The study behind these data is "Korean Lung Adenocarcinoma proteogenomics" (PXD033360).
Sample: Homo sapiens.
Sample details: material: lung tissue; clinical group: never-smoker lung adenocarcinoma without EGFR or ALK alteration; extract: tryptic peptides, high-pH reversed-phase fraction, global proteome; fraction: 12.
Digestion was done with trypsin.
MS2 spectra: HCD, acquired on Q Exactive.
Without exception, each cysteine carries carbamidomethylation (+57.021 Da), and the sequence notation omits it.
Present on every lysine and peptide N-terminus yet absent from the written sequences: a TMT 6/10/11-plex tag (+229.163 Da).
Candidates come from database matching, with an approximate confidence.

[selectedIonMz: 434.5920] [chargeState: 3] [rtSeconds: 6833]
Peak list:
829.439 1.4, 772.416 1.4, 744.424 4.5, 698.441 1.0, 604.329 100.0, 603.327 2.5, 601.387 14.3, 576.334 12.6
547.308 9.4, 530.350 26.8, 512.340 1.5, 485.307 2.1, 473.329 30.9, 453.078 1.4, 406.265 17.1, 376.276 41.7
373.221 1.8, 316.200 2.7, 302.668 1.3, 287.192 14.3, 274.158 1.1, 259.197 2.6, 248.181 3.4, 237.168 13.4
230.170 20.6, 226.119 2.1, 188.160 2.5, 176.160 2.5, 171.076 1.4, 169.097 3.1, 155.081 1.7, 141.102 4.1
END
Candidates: {"GYPGPAGPK": "very strong"}
Formula: C55[13C]8H98N12[15N]2O15
Theoretical neutral mass: 1300.7545 Da
Precursor error: -0.3 ppm
Intensity explained: 89%
Backbone bonds with an ion: 7 of 8
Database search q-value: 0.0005
Protein match: Collagen alpha-3(VI) chain (COL6A3, P12111)
Position in protein: 2359-2367
Organism: Homo sapiens
Measured neutral mass: 1300.754 Da
Specificity: one end was not made by the enzyme
Residues whose order the peaks leave open: Y2-P3
Labelled peaks:
- 141.102: internal PA-CO
- 155.081: internal PG
- 169.097: internal PA
- 226.119: internal GPA
- 230.170: whole tag
- 237.168: y2++
- 259.197: a1
- 287.192: b1
- 376.276: y1
- 473.329: y2
- 512.340: y3-H2O
- 530.350: y3
- 547.308: b3
- 576.334: a4
- 601.387: y4
- 604.329: b4
- 698.441: y5
- 744.424: a6
- 772.416: b6
- 829.439: b7